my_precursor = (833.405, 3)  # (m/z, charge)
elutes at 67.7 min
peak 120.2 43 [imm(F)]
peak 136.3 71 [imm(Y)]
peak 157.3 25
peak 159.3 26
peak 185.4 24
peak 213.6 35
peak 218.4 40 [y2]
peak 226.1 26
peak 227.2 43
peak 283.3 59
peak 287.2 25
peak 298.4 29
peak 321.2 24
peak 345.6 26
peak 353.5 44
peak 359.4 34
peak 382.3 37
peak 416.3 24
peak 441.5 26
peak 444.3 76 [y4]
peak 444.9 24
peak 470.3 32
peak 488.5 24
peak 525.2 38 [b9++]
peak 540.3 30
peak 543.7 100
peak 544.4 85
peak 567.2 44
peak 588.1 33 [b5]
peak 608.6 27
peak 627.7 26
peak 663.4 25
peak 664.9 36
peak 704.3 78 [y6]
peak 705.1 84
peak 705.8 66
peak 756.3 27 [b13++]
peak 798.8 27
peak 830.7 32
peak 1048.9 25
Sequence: R[+0.9840]GPFELEAFYSDPQGVPYPEAK, very weak, 35%

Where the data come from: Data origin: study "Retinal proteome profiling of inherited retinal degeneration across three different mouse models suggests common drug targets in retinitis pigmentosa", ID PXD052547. Organism: Mus musculus. Experimental condition: material: retina; genotype: RhoP23H/WT heterozygous; health: retinitis pigmentosa model (autosomal dominant). Protease used: trypsin. Instrument: Orbitrap Fusion Lumos (fragmentation by HCD). Fragment masses are of low resolution, good to about 0.5 m/z.